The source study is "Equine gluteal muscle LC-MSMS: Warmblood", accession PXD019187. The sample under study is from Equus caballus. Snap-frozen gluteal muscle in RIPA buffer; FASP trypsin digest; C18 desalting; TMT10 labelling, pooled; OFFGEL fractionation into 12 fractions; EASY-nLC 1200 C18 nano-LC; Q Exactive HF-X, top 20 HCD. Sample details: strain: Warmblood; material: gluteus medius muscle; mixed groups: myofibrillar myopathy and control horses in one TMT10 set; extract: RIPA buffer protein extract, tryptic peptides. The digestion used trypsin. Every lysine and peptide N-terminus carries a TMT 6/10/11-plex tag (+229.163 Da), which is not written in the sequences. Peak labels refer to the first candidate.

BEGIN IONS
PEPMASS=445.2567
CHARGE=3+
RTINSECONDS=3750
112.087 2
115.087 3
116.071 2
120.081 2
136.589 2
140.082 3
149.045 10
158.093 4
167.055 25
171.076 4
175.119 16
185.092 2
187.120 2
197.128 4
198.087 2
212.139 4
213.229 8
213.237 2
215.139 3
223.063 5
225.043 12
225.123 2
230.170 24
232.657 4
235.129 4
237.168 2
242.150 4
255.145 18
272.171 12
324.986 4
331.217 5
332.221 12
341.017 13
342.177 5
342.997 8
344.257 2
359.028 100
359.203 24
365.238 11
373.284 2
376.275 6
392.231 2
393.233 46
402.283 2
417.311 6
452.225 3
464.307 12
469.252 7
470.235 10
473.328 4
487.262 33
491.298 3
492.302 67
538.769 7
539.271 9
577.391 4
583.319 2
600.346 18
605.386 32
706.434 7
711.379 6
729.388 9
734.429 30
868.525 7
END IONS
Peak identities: y1 +K = 376.275, y3 +TQ = 605.386, b1 +E = 359.203, b2 +Q = 487.262, b4 +EL = 729.388, b2-H2O = 469.252, b2-NH3 = 470.235, b4-H2O = 711.379, a1 = 331.217, cleaved tag = 230.170
Leading candidate: EQELTQK - 0.65 / EQLETQK - 0.10 / other - 0.25
These differ by one swap of neighbours.
Observed mass: 1332.748 Da